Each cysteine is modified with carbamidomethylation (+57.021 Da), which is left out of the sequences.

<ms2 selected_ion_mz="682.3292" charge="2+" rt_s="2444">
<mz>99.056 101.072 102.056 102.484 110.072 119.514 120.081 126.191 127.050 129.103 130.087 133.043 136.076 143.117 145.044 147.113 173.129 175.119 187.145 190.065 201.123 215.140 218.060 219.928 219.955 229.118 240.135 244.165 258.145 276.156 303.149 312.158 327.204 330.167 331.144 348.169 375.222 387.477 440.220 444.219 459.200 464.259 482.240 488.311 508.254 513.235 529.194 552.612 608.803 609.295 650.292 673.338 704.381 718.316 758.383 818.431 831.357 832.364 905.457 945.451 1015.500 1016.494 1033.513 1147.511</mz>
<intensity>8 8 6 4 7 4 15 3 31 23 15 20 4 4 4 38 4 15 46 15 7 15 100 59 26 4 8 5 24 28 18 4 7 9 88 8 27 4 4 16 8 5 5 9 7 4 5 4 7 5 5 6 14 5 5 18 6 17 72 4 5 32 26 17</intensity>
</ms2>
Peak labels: 147.113 is y1 +K, 276.156 is y2 +E, 375.222 is y3 +V, 488.311 is y4 +L, 704.381 is y6 +SE, 818.431 is y7 +N, 905.457 is y8 +S, 1033.513 is y9 +Q, 218.060 is b2 +CG, 331.144 is b3 +L, 459.200 is b4 +Q, 129.103 is y1-H2O, 130.087 is y1-NH3, 258.145 is y2-H2O, 1015.500 is y9-H2O, 1016.494 is y9-NH3, 508.254 is y9-H2O++, 133.043 is a1, 190.065 is a2, 303.149 is a3, 201.123 is int(VE-CO), 229.118 is int(VE), 312.158 is int(SEL-H2O), 330.167 is int(SEL), 101.072 is imm(Q), 102.056 is imm(E)
ID: CGLQSNSELVEK (prob. 0.99)
Calculated monoisotopic mass: 1362.6449 Da | Mass error: -0.8 ppm | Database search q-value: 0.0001 | Organism: Drosophila melanogaster | Observed mass: 1362.644 Da | Residues the ladder does not order: C1-G2, S7-E8

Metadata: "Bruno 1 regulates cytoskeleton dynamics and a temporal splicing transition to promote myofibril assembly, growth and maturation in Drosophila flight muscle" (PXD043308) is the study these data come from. Species of origin: Drosophila melanogaster. Sample details: material: flight muscle. Enzyme used for proteolysis: trypsin. The peptide ions were fragmented by HCD; the mass spectrometer was Q Exactive HF.